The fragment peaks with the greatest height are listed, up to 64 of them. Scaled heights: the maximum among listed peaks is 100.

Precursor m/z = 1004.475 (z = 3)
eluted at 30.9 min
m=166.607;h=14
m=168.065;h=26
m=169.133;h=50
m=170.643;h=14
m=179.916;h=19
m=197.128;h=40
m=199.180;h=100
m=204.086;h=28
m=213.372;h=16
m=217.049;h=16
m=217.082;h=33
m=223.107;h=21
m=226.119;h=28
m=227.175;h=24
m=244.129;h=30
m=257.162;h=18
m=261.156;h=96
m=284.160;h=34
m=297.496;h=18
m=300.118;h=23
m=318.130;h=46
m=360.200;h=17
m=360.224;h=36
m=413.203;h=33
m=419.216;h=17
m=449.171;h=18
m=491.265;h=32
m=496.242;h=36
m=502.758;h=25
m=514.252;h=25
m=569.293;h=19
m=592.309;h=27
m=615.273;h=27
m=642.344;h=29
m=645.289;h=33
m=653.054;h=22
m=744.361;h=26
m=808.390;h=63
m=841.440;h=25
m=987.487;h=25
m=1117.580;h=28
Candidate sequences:
* IIDGDKQANM[+15.9949]ASYNNENLPVSETMVNK, good
Mods: oxidation on M10
Elemental formula: C125H203N35O47S2
Calculated monoisotopic mass: 3010.4012 Da
Share of listed intensity explained: 72%
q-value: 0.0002
Fragment matches: a2 199.180, y2 261.156, y7 808.390, internal PV-CO 169.133, internal SET 318.130, internal PV 197.128, y3 360.224, b5-H2O 496.242, internal PVS 284.160, internal SE 217.082, internal PVSE 413.203, internal PVSETM 645.289, y4 491.265, y2-NH3 244.129, b6 642.344, y5 592.309, y9²⁺ 502.758, b8 841.440, y9-NH3 987.487, b5 514.252, b2 227.175, internal SET-H2O 300.118, internal SETM 449.171, internal KQ 257.162

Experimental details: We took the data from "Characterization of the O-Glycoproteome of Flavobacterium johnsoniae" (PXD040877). The sample is from Flavobacterium johnsoniae UW101. Conditions of this sample: strain: UW101; extract: SDS-PAGE gel bands, trypsin digest. Digestion enzyme: trypsin. Instrument | Orbitrap Fusion Lumos.